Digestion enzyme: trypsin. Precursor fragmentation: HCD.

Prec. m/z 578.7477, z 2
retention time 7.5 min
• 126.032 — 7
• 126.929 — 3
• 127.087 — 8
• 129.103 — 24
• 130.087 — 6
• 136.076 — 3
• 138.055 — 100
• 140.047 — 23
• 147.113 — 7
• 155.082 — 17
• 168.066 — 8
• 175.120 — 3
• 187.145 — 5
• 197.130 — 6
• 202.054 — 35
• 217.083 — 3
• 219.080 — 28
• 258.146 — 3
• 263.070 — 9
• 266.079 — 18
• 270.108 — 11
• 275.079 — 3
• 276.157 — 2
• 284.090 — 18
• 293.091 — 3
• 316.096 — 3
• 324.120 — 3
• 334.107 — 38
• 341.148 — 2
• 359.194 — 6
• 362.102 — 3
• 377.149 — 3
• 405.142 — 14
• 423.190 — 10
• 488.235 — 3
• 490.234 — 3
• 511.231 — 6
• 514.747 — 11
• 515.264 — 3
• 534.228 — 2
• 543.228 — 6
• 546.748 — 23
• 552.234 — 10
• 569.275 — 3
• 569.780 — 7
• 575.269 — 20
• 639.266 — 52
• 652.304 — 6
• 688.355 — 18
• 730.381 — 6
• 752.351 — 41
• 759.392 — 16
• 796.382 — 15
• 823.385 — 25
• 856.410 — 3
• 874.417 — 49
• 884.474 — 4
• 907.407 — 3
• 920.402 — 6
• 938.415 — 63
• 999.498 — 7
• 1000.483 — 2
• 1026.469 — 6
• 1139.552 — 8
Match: AM(ox)DALSEM(ox)EK
P(correct): 99%
Mods: oxidation on M2 and oxidation on M8
Calculated monoisotopic mass: 1155.4788 Da
Mass error: +1.8 ppm
Intensity explained: 60%
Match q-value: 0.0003
Peak labels: y1-H2O (129.103); y1-NH3 (130.087); y1 (147.113); b2-CH4SO (155.082); b2 (219.080); y2-H2O (258.146); b3-CH4SO (270.108); y2 (276.157); b3-H2O (316.096); b3 (334.107); b4-CH4SO (341.148); y3-CH4SO (359.194); a4 (377.149); b4 (405.142); y3 (423.190); y4-CH4SO (488.235); y9-CH4SO²⁺ (511.231); y4-H2O (534.228); y9²⁺ (543.228); p-CH4SO²⁺ (546.748); y4 (552.234); y5-CH4SO (575.269); y5 (639.266); y6-CH4SO (688.355); y6 (752.351); y7-CH4SO (759.392); y7 (823.385); y8-CH4SO (874.417); y8-H2O (920.402); y8 (938.415)